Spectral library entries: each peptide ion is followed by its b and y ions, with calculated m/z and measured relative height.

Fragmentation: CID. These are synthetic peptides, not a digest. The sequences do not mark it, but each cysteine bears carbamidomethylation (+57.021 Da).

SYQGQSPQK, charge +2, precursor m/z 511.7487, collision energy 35
147.113 [757] <y1>,
230.132 [164] <y4++>,
251.103 [3474] <b2>,
275.171 [233] <y2>,
294.161 [688] <y5++>,
322.672 [447] <y6++>,
372.224 [1393] <y3>,
379.161 [1567] <b3>,
386.701 [7114] <y7++>,
436.183 [1366] <b4>,
459.256 [7676] <y4>,
468.233 [6440] <y8++>,
564.241 [2654] <b5>,
587.315 [2023] <y5>,
644.336 [10000] <y6>,
651.273 [1313] <b6>,
748.326 [892] <b7>,
772.395 [4238] <y7>,
876.385 [2468] <b8>

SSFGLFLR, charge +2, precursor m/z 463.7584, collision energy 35
175.071 [1099] <b2>,
175.119 [1099] <y1>,
274.681 [20] <y4++>,
288.203 [598] <y2>,
322.140 [634] <b3>,
376.726 [3801] <y6++>,
379.161 [724] <b4>,
420.242 [450] <y7++>,
435.271 [4424] <y3>,
492.245 [1621] <b5>,
548.355 [1384] <y4>,
605.377 [10000] <y5>,
639.314 [274] <b6>,
752.398 [4211] <b7>,
752.445 [4211] <y6>,
839.477 [69] <y7>

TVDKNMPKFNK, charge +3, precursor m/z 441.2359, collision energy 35
131.081 [9] <y2++>,
147.113 [145] <y1>,
201.123 [953] <b2>,
204.616 [6] <y3++>,
261.156 [88] <y2>,
316.150 [192] <b3>,
317.190 [366] <y5++>,
345.168 [70] <b6++>,
382.710 [84] <y6++>,
393.694 [83] <b7++>,
408.224 [662] <y3>,
439.731 [4] <y7++>,
444.245 [17] <b4>,
457.742 [31] <b8++>,
503.779 [1724] <y8++>,
531.276 [238] <b9++>,
536.319 [255] <y4>,
558.288 [249] <b5>,
561.292 [10000] <y9++>,
588.298 [1044] <b10++>,
610.826 [795] <y10++>,
633.372 [914] <y5>,
689.329 [230] <b6>,
764.412 [134] <y6>,
786.381 [21] <b7>,
878.455 [321] <y7>,
914.476 [15] <b8>,
1006.550 [2] <y8>

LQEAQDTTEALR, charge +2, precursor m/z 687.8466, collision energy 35
242.150 [2295] <b2>,
288.203 [483] <y2>,
359.240 [1198] <y3>,
371.193 [1426] <b3>,
403.206 [18] <y7++>,
442.230 [1278] <b4>,
467.235 [61] <y8++>,
488.283 [1136] <y4>,
502.754 [66] <y9++>,
567.275 [250] <y10++>,
570.288 [992] <b5>,
589.330 [1393] <y5>,
631.305 [1008] <y11++>,
690.378 [61] <y6>,
786.363 [468] <b7>,
805.405 [4607] <y7>,
887.411 [340] <b8>,
933.464 [4446] <y8>,
1004.501 [4895] <y9>,
1016.453 [667] <b9>,
1087.490 [401] <b10>,
1133.543 [10000] <y10>,
1200.574 [1054] <b11>,
1261.602 [8] <y11>

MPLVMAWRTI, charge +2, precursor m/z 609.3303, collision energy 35
229.101 [218] <b2>,
233.150 [410] <y2>,
323.687 [12] <y5++>,
342.185 [6064] <b3>,
389.207 [1576] <y6++>,
389.251 [1576] <y3>,
441.253 [3000] <b4>,
493.259 [2482] <b8++>,
495.284 [161] <y8++>,
543.783 [7598] <b9++>,
543.810 [7598] <y9++>,
572.294 [1489] <b5>,
575.330 [3479] <y4>,
643.331 [1324] <b6>,
646.367 [4817] <y5>,
777.408 [10000] <y6>,
829.410 [551] <b7>,
876.476 [3428] <y7>,
985.511 [1033] <b8>,
989.560 [1615] <y8>,
1086.559 [1007] <b9>,
1086.613 [1007] <y9>

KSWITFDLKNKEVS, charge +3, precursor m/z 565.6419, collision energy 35
205.118 [198] <y2>,
216.134 [80] <b2>,
258.152 [17] <b4++>,
288.653 [28] <y5++>,
308.676 [69] <b5++>,
334.161 [99] <y3>,
352.701 [423] <y6++>,
382.211 [55] <b6++>,
402.214 [75] <b3>,
409.243 [4995] <y7++>,
439.724 [74] <b7++>,
462.256 [147] <y4>,
466.756 [188] <y8++>,
496.266 [69] <b8++>,
515.298 [1018] <b4>,
540.290 [265] <y9++>,
576.299 [781] <y5>,
590.814 [631] <y10++>,
616.345 [413] <b5>,
617.335 [463] <b10++>,
647.356 [439] <y11++>,
681.382 [818] <b11++>,
704.394 [597] <y6>,
740.396 [2167] <y12++>,
745.904 [786] <b12++>,
763.414 [222] <b6>,
783.912 [10000] <y13++>,
795.438 [996] <b13++>,
817.478 [230] <y7>,
878.441 [3325] <b7>,
932.505 [162] <y8>,
991.525 [396] <b8>,
1079.573 [126] <y9>,
1119.620 [30] <b9>,
1180.621 [136] <y10>,
1233.663 [74] <b10>,
1293.705 [9] <y11>

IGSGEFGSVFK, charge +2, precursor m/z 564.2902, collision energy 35
171.113 [885] <b2>,
258.145 [932] <b3>,
269.155 [83] <y5++>,
294.181 [2067] <y2>,
315.166 [275] <b4>,
393.250 [919] <y3>,
407.211 [143] <y7++>,
435.721 [46] <y8++>,
444.209 [1720] <b5>,
479.237 [3059] <y9++>,
480.282 [1365] <y4>,
507.748 [1151] <y10++>,
537.303 [5620] <y5>,
591.277 [925] <b6>,
648.299 [252] <b7>,
684.372 [10000] <y6>,
735.331 [188] <b8>,
813.414 [2474] <y7>,
834.399 [965] <b9>,
870.436 [4153] <y8>,
957.468 [9087] <y9>,
981.468 [972] <b10>,
1014.489 [7705] <y10>

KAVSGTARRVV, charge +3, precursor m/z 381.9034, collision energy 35
118.086 [3] <y1>,
187.132 [2] <y3++>,
200.139 [28] <b2>,
217.155 [7] <y2>,
265.182 [2] <y4++>,
299.208 [21] <b3>,
300.701 [11] <y5++>,
351.224 [14] <y6++>,
373.256 [24] <y3>,
379.735 [13] <y7++>,
386.227 [2] <b8++>,
386.240 [2] <b4>,
423.251 [762] <y8++>,
443.261 [9] <b5>,
464.278 [59] <b9++>,
472.785 [3713] <y9++>,
508.304 [10000] <y10++>,
529.357 [2] <y4>,
544.309 [3] <b6>,
758.463 [1] <y7>,
845.495 [2] <y8>

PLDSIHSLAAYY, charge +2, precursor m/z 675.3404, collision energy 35
211.144 [172] <b2>,
326.171 [989] <b3>,
332.177 [22] <b6++>,
345.145 [4180] <y2>,
375.693 [166] <b7++>,
413.203 [145] <b4>,
416.182 [469] <y3>,
432.235 [335] <b8++>,
467.753 [2192] <b9++>,
469.243 [85] <y8++>,
487.219 [490] <y4>,
503.272 [6401] <b10++>,
570.272 [74] <y10++>,
584.803 [8579] <b11++>,
600.303 [179] <y5>,
626.814 [18] <y11++>,
663.346 [1009] <b6>,
687.335 [178] <y6>,
750.378 [333] <b7>,
824.394 [710] <y7>,
863.462 [1683] <b8>,
934.499 [2705] <b9>,
937.478 [85] <y8>,
1005.536 [10000] <b10>,
1024.510 [208] <y9>,
1139.537 [719] <y10>,
1168.600 [1666] <b11>,
1252.621 [84] <y11>

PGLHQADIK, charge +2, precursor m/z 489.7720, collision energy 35
147.113 [623] <y1>,
155.081 [222] <b2>,
203.116 [238] <b4++>,
223.634 [236] <y4++>,
260.197 [5112] <y2>,
267.145 [10] <b5++>,
268.166 [240] <b3>,
302.664 [129] <b6++>,
356.193 [194] <y6++>,
360.177 [428] <b7++>,
375.224 [417] <y3>,
405.224 [852] <b4>,
412.735 [573] <y7++>,
416.719 [309] <b8++>,
441.246 [764] <y8++>,
446.261 [964] <y4>,
533.283 [343] <b5>,
574.320 [553] <y5>,
604.320 [666] <b6>,
711.378 [573] <y6>,
719.347 [10000] <b7>,
824.462 [50] <y7>,
832.431 [1074] <b8>,
881.484 [532] <y8>

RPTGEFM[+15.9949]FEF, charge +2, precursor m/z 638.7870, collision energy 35
254.161 [267] <b2>,
271.140 [1] <b5++>,
295.129 [210] <y2>,
344.674 [4] <b6++>,
355.209 [74] <b3>,
412.230 [39] <b4>,
418.192 [202] <b7++>,
442.197 [338] <y3>,
491.726 [723] <b8++>,
541.273 [351] <b5>,
556.247 [10000] <b9++>,
589.233 [155] <y4>,
688.341 [344] <b6>,
736.301 [174] <y5>,
835.377 [1372] <b7>,
922.365 [47] <y7>,
982.445 [1082] <b8>,
1023.413 [227] <y8>,
1111.488 [983] <b9>,
1120.466 [2] <y9>

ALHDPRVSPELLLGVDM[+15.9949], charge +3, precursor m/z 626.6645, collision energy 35
185.128 [11] <b2>,
219.111 [5] <b4++>,
281.080 [2013] <y2>,
322.187 [19] <b3>,
380.149 [126] <y3>,
395.222 [18] <b7++>,
437.170 [2075] <y4>,
437.214 [2075] <b4>,
487.264 [21] <b9++>,
534.267 [41] <b5>,
550.254 [992] <y5>,
551.786 [424] <b10++>,
608.328 [1302] <b11++>,
663.338 [254] <y6>,
664.870 [3962] <b12++>,
690.368 [29] <b6>,
721.390 [6167] <y13++>,
721.412 [6167] <b13++>,
749.922 [4360] <b14++>,
776.422 [70] <y7>,
778.903 [60] <y14++>,
789.437 [55] <b7>,
799.457 [10000] <b15++>,
856.970 [5308] <b16++>,
876.469 [35] <b8>,
903.975 [5] <y16++>,
905.465 [4] <y8>,
973.521 [12] <b9>,
1002.518 [15] <y9>,
1089.550 [6] <y10>,
1102.564 [14] <b10>,
1188.618 [2] <y11>,
1215.648 [15] <b11>,
1328.732 [21] <b12>